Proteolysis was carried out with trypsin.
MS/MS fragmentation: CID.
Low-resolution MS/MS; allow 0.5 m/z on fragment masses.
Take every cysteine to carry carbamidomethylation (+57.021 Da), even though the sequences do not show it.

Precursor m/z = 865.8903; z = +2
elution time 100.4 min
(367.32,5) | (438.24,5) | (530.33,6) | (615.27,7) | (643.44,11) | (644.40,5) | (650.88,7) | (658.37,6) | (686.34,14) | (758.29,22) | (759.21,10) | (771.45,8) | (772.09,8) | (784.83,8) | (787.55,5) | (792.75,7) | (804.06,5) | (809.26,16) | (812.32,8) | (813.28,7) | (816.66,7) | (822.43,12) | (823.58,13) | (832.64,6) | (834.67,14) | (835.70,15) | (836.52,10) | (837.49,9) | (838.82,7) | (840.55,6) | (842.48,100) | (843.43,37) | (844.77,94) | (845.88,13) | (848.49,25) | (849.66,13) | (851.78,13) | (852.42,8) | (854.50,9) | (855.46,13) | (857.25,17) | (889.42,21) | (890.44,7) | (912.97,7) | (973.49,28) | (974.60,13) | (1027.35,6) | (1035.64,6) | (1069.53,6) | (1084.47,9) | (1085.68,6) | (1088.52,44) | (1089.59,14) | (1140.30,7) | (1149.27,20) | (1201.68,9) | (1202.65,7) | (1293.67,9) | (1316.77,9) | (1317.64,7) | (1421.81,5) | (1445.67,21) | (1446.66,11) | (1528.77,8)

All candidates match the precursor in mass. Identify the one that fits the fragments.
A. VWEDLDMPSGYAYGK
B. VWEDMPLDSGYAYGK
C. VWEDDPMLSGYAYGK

The answer is A. In terms of matched b and y ions, the counts are 15 for A, 11 for B and 9 for C.

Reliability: 0.99
Fragment assignments:
m/z 367.32: y3
m/z 438.24: y4
m/z 530.33: b4
m/z 615.27: a5
m/z 643.44: b5
m/z 644.40: b5 M+1
m/z 658.37: y6
m/z 758.29: b6
m/z 759.21: b6 M+1
m/z 842.48: y8
m/z 843.43: y8 M+1
m/z 857.25: prec-H2O^2+
m/z 889.42: b7
m/z 890.44: b7 M+1
m/z 973.49: y9
m/z 974.60: y9 M+1
m/z 1088.52: y10
m/z 1089.59: y10 M+1
m/z 1201.68: y11
m/z 1202.65: y11 M+1
m/z 1293.67: b11
m/z 1316.77: y12
m/z 1317.64: y12 M+1
m/z 1445.67: y13
m/z 1446.66: y13 M+1